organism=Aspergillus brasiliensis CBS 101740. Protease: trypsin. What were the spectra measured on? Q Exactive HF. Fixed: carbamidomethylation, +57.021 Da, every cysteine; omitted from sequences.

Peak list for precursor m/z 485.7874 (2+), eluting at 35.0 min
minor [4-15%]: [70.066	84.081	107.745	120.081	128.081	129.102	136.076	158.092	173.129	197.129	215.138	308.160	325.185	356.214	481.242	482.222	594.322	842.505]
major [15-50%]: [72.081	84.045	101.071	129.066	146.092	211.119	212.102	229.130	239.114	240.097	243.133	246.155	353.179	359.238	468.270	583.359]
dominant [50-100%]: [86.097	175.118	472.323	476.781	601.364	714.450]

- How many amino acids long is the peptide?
  8 residues in total.

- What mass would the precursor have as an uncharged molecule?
  969.560 Da, obtained as 2 × (m/z − 1.00728).

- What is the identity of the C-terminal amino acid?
  R = arginine.

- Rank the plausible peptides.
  {"QQLEIIAR": "very high, 99%"}

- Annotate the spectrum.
  476.781  precursor-H2O²⁺
86.097  immonium L/I
472.323  y4
714.450  y6
175.118  y1
601.364  y5
240.097  b2-NH3
359.238  y3
239.114  b2-H2O
246.155  y2
243.133  internal LE
101.071  a1
84.045  immonium E-H2O
353.179  b3-NH3
229.130  a2
583.359  y5-H2O
158.092  y1-NH3
215.138  internal LE-CO
481.242  b4-H2O
594.322  b5-H2O
842.505  y7
482.222  b4-NH3

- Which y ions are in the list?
  y1, y2, y3, y4, y5, y6 and y7.

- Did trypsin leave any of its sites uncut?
  There are none.

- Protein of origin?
  Fatty acid synthase subunit alpha (ASPBRDRAFT_205359, A0A1L9UUG5), residues 337 to 344.